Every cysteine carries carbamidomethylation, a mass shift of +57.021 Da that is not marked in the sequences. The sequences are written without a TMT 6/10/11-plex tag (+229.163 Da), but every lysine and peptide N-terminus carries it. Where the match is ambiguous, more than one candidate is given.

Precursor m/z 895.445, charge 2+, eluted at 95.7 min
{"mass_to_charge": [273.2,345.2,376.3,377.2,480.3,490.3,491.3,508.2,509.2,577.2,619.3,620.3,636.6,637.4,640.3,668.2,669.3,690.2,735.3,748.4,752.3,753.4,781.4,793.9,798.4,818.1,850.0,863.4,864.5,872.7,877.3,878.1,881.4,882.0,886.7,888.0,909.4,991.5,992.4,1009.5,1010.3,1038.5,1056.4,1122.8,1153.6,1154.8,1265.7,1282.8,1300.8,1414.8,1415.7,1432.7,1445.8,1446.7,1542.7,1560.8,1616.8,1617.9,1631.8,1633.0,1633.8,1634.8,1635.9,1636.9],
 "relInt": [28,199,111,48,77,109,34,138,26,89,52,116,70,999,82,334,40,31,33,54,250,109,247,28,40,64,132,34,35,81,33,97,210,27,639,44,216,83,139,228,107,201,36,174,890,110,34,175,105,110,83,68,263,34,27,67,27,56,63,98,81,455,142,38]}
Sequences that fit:
1. DYCIQEDFNK, 0.99
Chemical formula: C73[13C]8H122N16[15N]2O25S; Monoisotopic mass: 1788.8758 Da; Intensity explained: 76%; Bonds covered: 9 of 9; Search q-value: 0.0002; Taxon: Paratrimastix pyriformis
Fragment ions:
345.2  b1
376.3  y1
480.3  a2
490.3  y2 or b2-H2O
508.2  b2
509.2  b2 13C
619.3  y3-H2O
620.3  y3-NH3
637.4  y3
640.3  a3
668.2  b3
669.3  b3 13C
735.3  y4-NH3
752.3  y4
781.4  b4
863.4  y5-H2O
864.5  y5-NH3
881.4  y5
886.7  p-H2O^2
909.4  b5
991.5  y6-H2O
992.4  y6-NH3
1009.5  y6
1010.3  y6 13C
1038.5  b6
1122.8  y7
1153.6  b7
1154.8  b7 13C
1265.7  y8-NH3
1282.8  y8
1300.8  b8
1414.8  b9
1415.7  b9 13C
1445.8  y9
1446.7  y9 13C

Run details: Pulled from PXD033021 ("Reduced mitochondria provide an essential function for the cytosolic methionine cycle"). Origin (species): Paratrimastix pyriformis. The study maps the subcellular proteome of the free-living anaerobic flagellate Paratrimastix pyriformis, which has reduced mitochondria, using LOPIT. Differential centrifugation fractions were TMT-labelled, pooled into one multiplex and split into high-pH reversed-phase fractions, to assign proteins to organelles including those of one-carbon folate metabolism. Recorded for this sample: material: cells; tmt channels: differential centrifugation subcellular fractions (LOPIT). Protein digestion was performed with trypsin. Acquisition: CID on Orbitrap Fusion. Fragment m/z values are accurate only to about 0.5.